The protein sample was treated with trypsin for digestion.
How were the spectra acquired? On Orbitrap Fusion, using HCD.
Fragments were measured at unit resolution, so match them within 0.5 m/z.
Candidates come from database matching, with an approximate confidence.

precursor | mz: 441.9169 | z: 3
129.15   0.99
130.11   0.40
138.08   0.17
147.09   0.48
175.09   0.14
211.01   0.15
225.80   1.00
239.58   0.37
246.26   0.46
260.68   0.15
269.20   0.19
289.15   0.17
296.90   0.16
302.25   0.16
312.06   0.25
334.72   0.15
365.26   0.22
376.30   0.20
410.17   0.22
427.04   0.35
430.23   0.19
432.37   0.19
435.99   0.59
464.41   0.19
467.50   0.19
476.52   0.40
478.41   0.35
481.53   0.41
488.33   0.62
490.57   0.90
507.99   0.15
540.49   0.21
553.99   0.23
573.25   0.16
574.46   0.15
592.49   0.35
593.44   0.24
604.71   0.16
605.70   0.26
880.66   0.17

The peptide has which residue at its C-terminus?
K (lysine).

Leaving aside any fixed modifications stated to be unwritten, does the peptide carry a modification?
Negative.

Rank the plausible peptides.
ARLHSGEEVVVK (confidence 0.99)

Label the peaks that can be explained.
m/z 129.15: y_1-H2O+
m/z 147.09: y_1+
m/z 239.58: b_4++
m/z 246.26: y_2+
m/z 312.06: b_6++
m/z 376.30: b_7++
m/z 435.99: precursor-H2O+++
m/z 478.41: b_4+
m/z 481.53: b_9-H2O++
m/z 490.57: b_9++
m/z 573.25: y_5+
m/z 880.66: b_8+

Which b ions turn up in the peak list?
b4, b6, b7, b8 and b9.

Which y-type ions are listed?
y1, y2 and y5.

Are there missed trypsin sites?
1 altogether: after R2.